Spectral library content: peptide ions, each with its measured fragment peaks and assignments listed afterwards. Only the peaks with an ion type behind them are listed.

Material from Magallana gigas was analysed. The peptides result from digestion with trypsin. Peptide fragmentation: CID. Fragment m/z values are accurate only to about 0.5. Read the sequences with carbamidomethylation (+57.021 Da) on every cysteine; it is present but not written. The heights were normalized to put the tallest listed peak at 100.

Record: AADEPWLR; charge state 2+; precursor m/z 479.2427
- {143.05, 6%} "b(2)+"
- {175.10, 8%} "y(1)+"
- {258.16, 13%} "b(3)+"
- {387.22, 39%} "b(4)+"
- {388.24, 5%} "b(4)+ isotope"
- {408.39, 15%} "y(6)++"
- {470.48, 41%} "precursor-H2O++"
- {554.37, 3%} "y(4)-NH3+"
- {571.32, 100%} "y(4)+"
- {572.30, 28%} "y(4)+ isotope"
- {700.40, 17%} "y(5)+"
- {701.46, 5%} "y(5)+ isotope"
- {783.38, 12%} "b(7)+"
- {815.38, 62%} "y(6)+"
- {816.37, 21%} "y(6)+ isotope"
Probability correct: 0.99

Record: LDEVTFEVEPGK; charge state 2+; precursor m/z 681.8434
- {301.27, 56%} "y(3)+"
- {358.28, 19%} "b(3)+"
- {412.31, 23%} "y(4)-H2O+"
- {430.34, 45%} "y(4)+"
- {457.37, 26%} "b(4)+"
- {529.30, 28%} "y(5)+"
- {540.30, 16%} "b(5)-H2O+"
- {558.42, 23%} "b(5)+"
- {658.45, 42%} "y(6)+"
- {659.55, 22%} "y(6)+ isotope"
- {672.73, 88%} "precursor-H2O++"
- {705.46, 18%} "b(6)+"
- {805.49, 64%} "y(7)+"
- {806.48, 20%} "y(7)+ isotope"
- {834.48, 50%} "b(7)+"
- {835.53, 18%} "b(7)+ isotope"
- {906.48, 100%} "y(8)+"
- {907.50, 37%} "y(8)+ isotope"
- {915.51, 21%} "b(8)-H2O+"
- {933.54, 55%} "b(8)+"
- {934.47, 21%} "b(8)+ isotope"
- {1062.52, 64%} "b(9)+"
- {1063.51, 41%} "b(9)+ isotope"
- {1134.58, 18%} "y(10)+"
Probability correct: 0.99